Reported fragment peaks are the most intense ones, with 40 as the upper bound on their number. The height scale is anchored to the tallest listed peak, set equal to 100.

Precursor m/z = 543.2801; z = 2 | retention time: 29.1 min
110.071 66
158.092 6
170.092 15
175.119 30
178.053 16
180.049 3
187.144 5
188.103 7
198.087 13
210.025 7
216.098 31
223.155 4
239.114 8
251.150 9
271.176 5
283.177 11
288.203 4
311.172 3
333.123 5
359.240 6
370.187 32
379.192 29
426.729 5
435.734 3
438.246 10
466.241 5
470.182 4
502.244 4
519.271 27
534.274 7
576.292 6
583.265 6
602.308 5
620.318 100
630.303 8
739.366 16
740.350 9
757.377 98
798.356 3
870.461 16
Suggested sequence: GGTLHTC(cam)ALR - 99%
Modifications: carbamidomethylation on C7
Chemical formula: C44H76N16O14S
Calculated monoisotopic mass: 1084.5448 Da
Error: +0.8 ppm
Intensity explained: 88%
Bond coverage: 7 of 9
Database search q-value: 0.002
Neutral mass: 1084.546 Da
Peptide ends: one end was not made by the enzyme
Peaks accounted for:
* 110.071 = imm H
* 158.092 = y1-NH3
* 175.119 = y1
* 188.103 = a3
* 198.087 = b3-H2O
* 216.098 = b3
* 223.155 = int(LH-CO)
* 239.114 = int(HT)
* 251.150 = int(LH)
* 271.176 = y2-NH3
* 288.203 = y2
* 311.172 = b4-H2O
* 333.123 = int(TC(cam)A)
* 359.240 = y3
* 370.187 = y6-H2O(2+)
* 379.192 = y6(2+)
* 426.729 = y7-H2O(2+)
* 435.734 = y7(2+)
* 438.246 = a5
* 466.241 = b5
* 470.182 = int(HTC(cam)A)
* 502.244 = y4-NH3
* 519.271 = y4
* 534.274 = precursor-H2O(2+)
* 602.308 = y5-H2O
* 620.318 = y5
* 739.366 = y6-H2O
* 740.350 = y6-NH3
* 757.377 = y6
* 798.356 = b8
* 870.461 = y7

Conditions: The study's record names Acyrthosiphon pisum and Mus musculus. Sample conditions: material: tissue membrane protein fraction (pooled TMT mix of six tissues); tmt channels: kidney, heart, brain, liver, brown adipose tissue, white adipose tissue (2 replicates each), tissue mixture; extract: SDC-ACE enriched de-palmitoylated peptides; method: TMTpro labelling, high pH RP fractionation, Orbitrap Exploris 480, HCD; fraction: high pH fraction 03. Protease for the digest: trypsin. Fragmentation: HCD.